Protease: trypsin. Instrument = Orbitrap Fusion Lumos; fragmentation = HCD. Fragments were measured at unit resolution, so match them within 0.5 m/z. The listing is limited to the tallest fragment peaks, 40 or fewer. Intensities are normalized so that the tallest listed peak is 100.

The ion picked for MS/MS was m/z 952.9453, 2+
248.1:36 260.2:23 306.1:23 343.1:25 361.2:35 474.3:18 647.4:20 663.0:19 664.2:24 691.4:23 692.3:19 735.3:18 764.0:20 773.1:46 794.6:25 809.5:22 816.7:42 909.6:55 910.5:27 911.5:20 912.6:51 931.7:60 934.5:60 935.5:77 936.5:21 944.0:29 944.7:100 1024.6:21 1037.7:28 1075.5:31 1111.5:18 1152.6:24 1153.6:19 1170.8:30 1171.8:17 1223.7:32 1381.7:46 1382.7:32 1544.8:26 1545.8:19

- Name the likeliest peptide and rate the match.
  GSESYGTADKDFSAQLTK
Confidence: 99%

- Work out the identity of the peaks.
  909.6 [y8] | 773.1 [y14^2+ or b15^2+] | 1381.7 [y13] | 816.7 [y15^2+] | 248.1 [y2] | 361.2 [b4 or y3] | 1382.7 [y13 13C] | 1223.7 [y11] | 944.0 [prec-H2O^2+] | 1037.7 [y9] | 910.5 [y8 13C] | 1544.8 [y14] | 794.6 [y7] | 343.1 [b4-H2O] | 1152.6 [y10] | 664.2 [b7-H2O] | 691.4 [y13^2+] | 647.4 [y6] | 764.0 [y14-H2O^2+ or b15-H2O^2+] | 1153.6 [y10 13C] | 1545.8 [y14 13C] | 663.0 [y12^2+] | 735.3 [b8-H2O] | 1111.5 [b11]

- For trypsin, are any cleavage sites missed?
  The enzyme failed to cut after K10, giving a count of 1.

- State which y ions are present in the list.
  y2, y6, y7, y8, y9, y10, y11, y12, y13, y14 and y15.

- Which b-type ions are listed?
  b11.

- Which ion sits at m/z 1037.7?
  m/z 1037.7 = y9; the last 9 residues (KDFSAQLTK), charge 1+.